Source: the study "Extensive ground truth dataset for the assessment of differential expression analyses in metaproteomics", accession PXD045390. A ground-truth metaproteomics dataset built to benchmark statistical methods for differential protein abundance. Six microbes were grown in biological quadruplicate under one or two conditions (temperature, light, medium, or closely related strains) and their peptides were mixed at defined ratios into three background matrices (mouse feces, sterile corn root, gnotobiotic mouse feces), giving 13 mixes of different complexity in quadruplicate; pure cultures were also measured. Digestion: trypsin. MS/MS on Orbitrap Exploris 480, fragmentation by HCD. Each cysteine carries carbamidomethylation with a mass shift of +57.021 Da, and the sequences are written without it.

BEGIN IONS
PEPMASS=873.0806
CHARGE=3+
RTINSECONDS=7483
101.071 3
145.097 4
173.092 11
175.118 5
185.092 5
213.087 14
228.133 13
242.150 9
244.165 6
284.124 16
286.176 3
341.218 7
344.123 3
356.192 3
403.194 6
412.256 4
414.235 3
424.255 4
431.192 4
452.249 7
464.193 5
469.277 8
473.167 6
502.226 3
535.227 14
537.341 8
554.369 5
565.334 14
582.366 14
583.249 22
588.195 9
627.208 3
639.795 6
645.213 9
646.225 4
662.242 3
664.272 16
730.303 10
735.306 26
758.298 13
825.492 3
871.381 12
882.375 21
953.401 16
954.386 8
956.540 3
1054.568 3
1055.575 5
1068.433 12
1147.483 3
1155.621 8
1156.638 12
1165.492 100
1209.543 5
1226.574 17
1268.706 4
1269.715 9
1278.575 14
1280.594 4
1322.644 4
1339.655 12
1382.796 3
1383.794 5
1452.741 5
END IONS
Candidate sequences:
#1 LNLAGLPMDEDGILPDAFAEACER (99%)
Modified residues: only the fixed ones
Calculated mass: 2616.2200 Da
Intensity explained: 71%
Bonds covered: 15 of 23
Precursor neutral mass: 2616.220 Da
Order not shown by the fragments: L1-N2, P7-G12, D16-A17, C22-E23
Matched peaks: [(1165.492, "y10"), (735.306, "y6"), (583.249, "y10(2+)"), (882.375, "y7"), (1226.574, "b12"), (284.124, "int. PDA"), (664.272, "y5"), (535.227, "y4"), (213.087, "int. PD"), (582.366, "b6"), (1278.575, "y11"), (565.334, "b6-NH3"), (228.133, "b2"), (1068.433, "y9"), (1339.655, "b13"), (645.213, "int. PMDEDG"), (588.195, "int. PMDED"), (242.150, "int. LAG"), (469.277, "b5"), (341.218, "b3"), (452.249, "b5-NH3"), (639.795, "y11(2+)"), (473.167, "int. PMDE"), (554.369, "a6"), (175.118, "y1"), (1209.543, "b12-NH3"), (464.193, "y3"), (185.092, "int. PD-CO"), (1452.741, "b14"), (431.192, "int. PDAF"), (1322.644, "b13-NH3"), (412.256, "b4"), (356.192, "int. NLAG"), (502.226, "int. PDAFA"), (1147.483, "y10-H2O")]